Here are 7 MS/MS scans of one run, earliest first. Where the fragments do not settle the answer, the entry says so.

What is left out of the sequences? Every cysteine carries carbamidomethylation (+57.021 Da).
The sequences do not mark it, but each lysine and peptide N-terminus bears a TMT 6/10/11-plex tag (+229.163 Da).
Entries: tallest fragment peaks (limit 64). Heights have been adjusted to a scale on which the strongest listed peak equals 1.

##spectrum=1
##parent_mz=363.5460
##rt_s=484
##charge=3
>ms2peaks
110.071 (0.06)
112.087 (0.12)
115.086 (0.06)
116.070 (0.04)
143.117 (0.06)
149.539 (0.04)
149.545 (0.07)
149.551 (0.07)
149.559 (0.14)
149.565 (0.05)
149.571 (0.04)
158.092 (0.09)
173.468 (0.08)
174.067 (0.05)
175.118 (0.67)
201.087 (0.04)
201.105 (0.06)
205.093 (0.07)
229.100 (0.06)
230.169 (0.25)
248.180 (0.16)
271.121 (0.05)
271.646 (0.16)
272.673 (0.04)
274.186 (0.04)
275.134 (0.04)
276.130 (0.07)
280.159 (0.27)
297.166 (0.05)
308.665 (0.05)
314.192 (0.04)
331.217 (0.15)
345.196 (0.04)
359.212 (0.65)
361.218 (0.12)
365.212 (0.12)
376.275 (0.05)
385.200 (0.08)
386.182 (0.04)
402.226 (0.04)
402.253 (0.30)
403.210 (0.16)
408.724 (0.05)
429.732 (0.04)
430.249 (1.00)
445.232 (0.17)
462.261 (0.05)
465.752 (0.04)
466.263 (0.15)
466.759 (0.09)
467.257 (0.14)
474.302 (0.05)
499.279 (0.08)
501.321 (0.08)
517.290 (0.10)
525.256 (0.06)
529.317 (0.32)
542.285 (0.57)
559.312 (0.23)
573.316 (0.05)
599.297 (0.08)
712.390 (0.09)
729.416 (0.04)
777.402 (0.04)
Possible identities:
* EAVPMRR picked at isotope +1 | 99%
Annotated peaks:
  175.118 y1+ +R
  331.217 y2+ +R
  462.261 y3+ +M
  559.312 y4+ +P
  280.159 y4++
  729.416 y6+ +AV
  365.212 y6++
  359.212 b1+ +E
  430.249 b2+ +A
  529.317 b3+ +V
  158.092 y1-NH3+
  314.192 y2-NH3+
  445.232 y3-NH3+
  542.285 y4-NH3+
  271.646 y4-NH3++
  712.390 y6-NH3+
  402.253 a2+
  501.321 a3+
  201.105 int. PM-CO
  229.100 int. PM
  385.200 int. PMR
  112.087 imm(R-NH3)
  230.169 whole tag

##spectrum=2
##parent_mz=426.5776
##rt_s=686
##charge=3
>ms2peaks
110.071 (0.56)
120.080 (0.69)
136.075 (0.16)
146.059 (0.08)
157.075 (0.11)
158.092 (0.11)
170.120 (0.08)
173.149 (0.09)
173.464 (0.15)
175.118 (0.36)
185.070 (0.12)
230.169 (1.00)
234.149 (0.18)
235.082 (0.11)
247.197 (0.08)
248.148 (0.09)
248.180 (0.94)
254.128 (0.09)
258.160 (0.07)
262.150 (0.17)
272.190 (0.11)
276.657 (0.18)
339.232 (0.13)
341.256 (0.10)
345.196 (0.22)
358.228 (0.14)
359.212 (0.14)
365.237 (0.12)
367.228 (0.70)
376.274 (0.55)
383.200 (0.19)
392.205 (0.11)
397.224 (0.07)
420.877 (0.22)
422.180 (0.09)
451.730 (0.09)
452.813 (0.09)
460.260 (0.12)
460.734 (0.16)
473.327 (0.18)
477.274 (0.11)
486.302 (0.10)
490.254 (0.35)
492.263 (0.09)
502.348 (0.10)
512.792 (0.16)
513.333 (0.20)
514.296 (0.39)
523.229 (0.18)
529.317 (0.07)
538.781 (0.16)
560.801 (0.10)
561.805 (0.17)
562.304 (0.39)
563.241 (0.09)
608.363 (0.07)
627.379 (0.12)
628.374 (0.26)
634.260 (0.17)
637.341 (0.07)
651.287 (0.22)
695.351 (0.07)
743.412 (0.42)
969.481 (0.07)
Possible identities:
* EIGVDHK + a sodium ion in place of a proton (+21.982 Da) (site open) | 40%
Annotated peaks:
  376.274 y1+ +K
  513.333 y2+ +H
  460.260 y6++
  359.212 b1+ +E
  529.317 b3+ +IG
  451.730 b6++ +VD(+21.98)H
  110.071 imm(H)
  230.169 whole tag

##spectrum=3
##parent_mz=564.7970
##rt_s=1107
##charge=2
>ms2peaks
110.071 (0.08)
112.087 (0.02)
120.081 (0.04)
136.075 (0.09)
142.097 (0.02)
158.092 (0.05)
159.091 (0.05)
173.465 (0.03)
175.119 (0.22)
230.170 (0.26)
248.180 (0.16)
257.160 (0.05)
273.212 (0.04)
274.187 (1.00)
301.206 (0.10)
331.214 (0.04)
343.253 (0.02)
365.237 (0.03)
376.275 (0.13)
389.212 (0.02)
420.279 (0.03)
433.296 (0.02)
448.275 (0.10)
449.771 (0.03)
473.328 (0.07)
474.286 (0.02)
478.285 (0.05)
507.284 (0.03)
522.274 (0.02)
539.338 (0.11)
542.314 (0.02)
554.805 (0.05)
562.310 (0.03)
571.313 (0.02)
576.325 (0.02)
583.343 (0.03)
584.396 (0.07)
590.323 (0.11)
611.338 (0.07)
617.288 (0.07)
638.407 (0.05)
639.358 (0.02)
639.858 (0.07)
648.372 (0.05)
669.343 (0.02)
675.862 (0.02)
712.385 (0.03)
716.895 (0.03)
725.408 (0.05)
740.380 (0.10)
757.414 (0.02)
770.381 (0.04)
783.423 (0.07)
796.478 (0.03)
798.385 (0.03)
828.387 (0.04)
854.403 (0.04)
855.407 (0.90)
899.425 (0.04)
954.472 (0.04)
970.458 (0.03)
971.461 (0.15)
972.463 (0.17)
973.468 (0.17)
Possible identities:
* AFYEDVR | 98%
Annotated peaks:
  175.119 y1+ +R
  274.187 y2+ +V
  389.212 y3+ +D
  828.387 y6+ +FYE
  301.206 b1+ +A
  448.275 b2+ +F
  611.338 b3+ +Y
  740.380 b4+ +E
  855.407 b5+ +D
  954.472 b6+ +V
  158.092 y1-NH3+
  257.160 y2-NH3+
  273.212 a1+
  420.279 a2+
  583.343 a3+
  712.385 a4+
  112.087 imm(R-NH3)
  120.081 imm(F)
  136.075 imm(Y)
  230.170 whole tag

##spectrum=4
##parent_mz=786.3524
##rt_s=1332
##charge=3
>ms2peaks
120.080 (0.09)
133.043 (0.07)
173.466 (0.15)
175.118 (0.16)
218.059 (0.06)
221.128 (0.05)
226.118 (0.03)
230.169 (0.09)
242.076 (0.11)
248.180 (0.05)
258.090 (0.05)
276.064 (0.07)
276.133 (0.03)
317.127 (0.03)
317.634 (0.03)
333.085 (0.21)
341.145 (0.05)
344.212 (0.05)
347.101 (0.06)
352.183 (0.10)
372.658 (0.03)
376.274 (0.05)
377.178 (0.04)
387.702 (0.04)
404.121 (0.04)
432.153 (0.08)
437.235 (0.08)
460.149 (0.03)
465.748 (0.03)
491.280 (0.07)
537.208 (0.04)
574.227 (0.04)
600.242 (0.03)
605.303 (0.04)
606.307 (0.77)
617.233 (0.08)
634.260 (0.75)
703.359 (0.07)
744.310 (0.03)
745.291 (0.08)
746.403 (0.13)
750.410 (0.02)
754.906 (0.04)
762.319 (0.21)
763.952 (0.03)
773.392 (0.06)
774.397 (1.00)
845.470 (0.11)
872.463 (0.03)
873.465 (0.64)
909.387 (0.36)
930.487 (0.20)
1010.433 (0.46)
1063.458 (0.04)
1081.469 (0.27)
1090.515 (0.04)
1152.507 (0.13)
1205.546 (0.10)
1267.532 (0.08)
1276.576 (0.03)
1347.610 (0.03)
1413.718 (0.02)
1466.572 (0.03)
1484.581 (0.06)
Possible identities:
* NFDPAVGCDAATFQPCSDR | 99%
Annotated peaks:
  175.118 y1+ +R
  377.178 y3+ +SD
  537.208 y4+ +C
  634.260 y5+ +P
  317.634 y5++
  762.319 y6+ +Q
  909.387 y7+ +F
  1010.433 y8+ +T
  1081.469 y9+ +A
  1152.507 y10+ +A
  1267.532 y11+ +D
  1484.581 y13+ +GC
  344.212 b1+ +N
  491.280 b2+ +F
  606.307 b3+ +D
  703.359 b4+ +P
  774.397 b5+ +A
  873.465 b6+ +V
  930.487 b7+ +G
  1090.515 b8+ +C
  1205.546 b9+ +D
  1276.576 b10+ +A
  1347.610 b11+ +A
  617.233 y5-NH3+
  744.310 y6-H2O+
  745.291 y6-NH3+
  372.658 y6-H2O++
  1063.458 y9-H2O+
  1466.572 y13-H2O+
  746.403 a5+
  845.470 a6+
  218.059 int. GC
  226.118 int. QP
  258.090 int. PC
  276.064 int. CD
  276.133 int. FQ
  317.127 int. VGC
  333.085 int. GCD
  347.101 int. CDA
  404.121 int. GCDA
  432.153 int. VGCD
  460.149 int. PCSD
  600.242 int. PAVGCD
  120.080 imm(F)
  133.043 imm(C(cam))
  230.169 whole tag

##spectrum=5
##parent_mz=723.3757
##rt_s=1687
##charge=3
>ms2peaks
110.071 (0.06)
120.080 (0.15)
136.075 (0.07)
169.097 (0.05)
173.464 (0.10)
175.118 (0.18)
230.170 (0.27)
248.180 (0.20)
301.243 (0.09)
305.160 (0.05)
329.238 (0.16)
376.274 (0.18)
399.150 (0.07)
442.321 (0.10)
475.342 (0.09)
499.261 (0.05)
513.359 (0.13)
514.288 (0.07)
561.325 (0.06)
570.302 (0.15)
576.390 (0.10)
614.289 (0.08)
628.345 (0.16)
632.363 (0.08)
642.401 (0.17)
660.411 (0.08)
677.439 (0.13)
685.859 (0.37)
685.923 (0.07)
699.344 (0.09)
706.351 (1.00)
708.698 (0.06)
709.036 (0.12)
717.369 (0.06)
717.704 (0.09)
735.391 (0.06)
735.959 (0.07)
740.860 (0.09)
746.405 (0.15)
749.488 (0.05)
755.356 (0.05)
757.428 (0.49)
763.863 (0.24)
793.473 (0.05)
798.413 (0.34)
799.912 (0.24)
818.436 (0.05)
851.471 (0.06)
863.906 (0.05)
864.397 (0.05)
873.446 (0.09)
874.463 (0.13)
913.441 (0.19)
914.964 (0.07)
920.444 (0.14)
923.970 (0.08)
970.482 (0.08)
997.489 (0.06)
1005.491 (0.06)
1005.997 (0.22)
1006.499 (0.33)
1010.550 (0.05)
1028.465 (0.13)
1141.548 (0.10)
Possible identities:
* VLAEN(+0.98)GGRLDDVEFTFR | 99%
Annotated peaks:
  175.118 y1+ +R
  570.302 y4+ +FTF
  699.344 y5+ +E
  798.413 y6+ +V
  913.441 y7+ +D
  1028.465 y8+ +D
  1141.548 y9+ +L
  706.351 y12++ +GGR
  763.863 y13++ +N(+0.98)
  863.906 y15++ +AE
  920.444 y16++ +L
  329.238 b1+ +V
  442.321 b2+ +L
  513.359 b3+ +A
  642.401 b4+ +E
  757.428 b5+ +N(+0.98)
  514.288 b8++ +GGR
  628.345 b10++ +LD
  685.859 b11++ +D
  735.391 b12++ +V
  799.912 b13++ +E
  873.446 b14++ +F
  923.970 b15++ +T
  305.160 y2-NH3+
  755.356 y13-NH3++
  1010.550 b8-NH3+
  914.964 b15-H2O++
  301.243 a1+
  717.369 prec-H2O+++
  717.704 prec-NH3+++
  120.080 imm(F)
  230.170 whole tag

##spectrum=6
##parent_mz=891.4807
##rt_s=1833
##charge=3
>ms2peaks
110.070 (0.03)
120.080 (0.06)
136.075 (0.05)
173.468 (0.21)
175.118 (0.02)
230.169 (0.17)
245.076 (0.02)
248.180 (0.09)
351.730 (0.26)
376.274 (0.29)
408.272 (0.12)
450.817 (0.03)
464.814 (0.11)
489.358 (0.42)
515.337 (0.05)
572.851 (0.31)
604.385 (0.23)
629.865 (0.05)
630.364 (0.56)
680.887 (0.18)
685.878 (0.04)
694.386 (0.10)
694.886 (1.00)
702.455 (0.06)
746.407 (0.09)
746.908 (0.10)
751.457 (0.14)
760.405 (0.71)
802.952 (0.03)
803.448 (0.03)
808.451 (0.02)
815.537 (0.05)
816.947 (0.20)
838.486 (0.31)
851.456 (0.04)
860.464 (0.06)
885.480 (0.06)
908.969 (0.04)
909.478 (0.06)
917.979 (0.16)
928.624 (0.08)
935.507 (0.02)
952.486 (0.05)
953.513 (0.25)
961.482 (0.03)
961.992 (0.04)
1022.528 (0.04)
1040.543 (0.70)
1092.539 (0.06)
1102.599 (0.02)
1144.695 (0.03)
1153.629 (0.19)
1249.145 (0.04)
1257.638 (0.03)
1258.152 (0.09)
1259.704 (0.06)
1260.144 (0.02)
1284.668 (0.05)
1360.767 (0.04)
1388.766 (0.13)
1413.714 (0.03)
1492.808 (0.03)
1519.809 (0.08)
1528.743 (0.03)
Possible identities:
* KDIITDDEMISDSFDLK | 99%
Annotated peaks:
  376.274 y1+ +K
  489.358 y2+ +L
  604.385 y3+ +D
  751.457 y4+ +F
  838.486 y5+ +S
  953.513 y6+ +D
  1040.543 y7+ +S
  1153.629 y8+ +I
  1284.668 y9+ +M
  1413.714 y10+ +E
  1528.743 y11+ +D
  702.455 b2+ +KD
  351.730 b2++
  815.537 b3+ +I
  408.272 b3++
  928.624 b4+ +I
  464.814 b4++
  515.337 b5++ +T
  1144.695 b6+ +D
  572.851 b6++
  630.364 b7++ +D
  1388.766 b8+ +E
  694.886 b8++
  1519.809 b9+ +M
  760.405 b9++
  816.947 b10++ +I
  860.464 b11++ +S
  917.979 b12++ +D
  1092.539 b15++ +SFD
  935.507 y6-H2O+
  1022.528 y7-H2O+
  685.878 b8-H2O++
  851.456 b11-H2O++
  908.969 b12-H2O++
  952.486 b13-H2O++
  1360.767 a8+
  885.480 prec-H2O+++
  245.076 int. DE
  120.080 imm(F)
  230.169 whole tag
  909.478 b12-H2O++ isotope

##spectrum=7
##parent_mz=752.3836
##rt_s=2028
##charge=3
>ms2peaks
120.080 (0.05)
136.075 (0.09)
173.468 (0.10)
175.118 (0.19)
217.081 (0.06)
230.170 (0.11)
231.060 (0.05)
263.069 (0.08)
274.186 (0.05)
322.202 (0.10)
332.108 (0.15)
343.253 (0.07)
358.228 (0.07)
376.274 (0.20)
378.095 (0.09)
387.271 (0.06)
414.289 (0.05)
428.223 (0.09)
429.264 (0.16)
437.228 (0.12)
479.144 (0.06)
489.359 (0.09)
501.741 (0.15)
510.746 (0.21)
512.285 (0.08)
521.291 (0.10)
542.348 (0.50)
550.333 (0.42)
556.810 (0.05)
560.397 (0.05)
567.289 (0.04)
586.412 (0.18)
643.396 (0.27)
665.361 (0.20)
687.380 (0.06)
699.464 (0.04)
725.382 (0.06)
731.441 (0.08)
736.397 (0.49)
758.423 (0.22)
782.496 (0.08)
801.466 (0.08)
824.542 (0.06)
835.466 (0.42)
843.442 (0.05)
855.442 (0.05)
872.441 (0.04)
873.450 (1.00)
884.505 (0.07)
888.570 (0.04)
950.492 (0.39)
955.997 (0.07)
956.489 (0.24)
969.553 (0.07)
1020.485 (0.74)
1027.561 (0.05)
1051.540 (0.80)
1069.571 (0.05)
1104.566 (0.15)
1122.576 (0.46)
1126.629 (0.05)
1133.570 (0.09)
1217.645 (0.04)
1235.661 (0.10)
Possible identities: no confident match

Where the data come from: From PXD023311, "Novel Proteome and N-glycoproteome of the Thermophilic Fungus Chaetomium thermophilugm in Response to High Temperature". In terms of species, the sample is from Thermochaetoides thermophila. Enzyme: trypsin. MS2 spectra: HCD, acquired on Q Exactive Plus.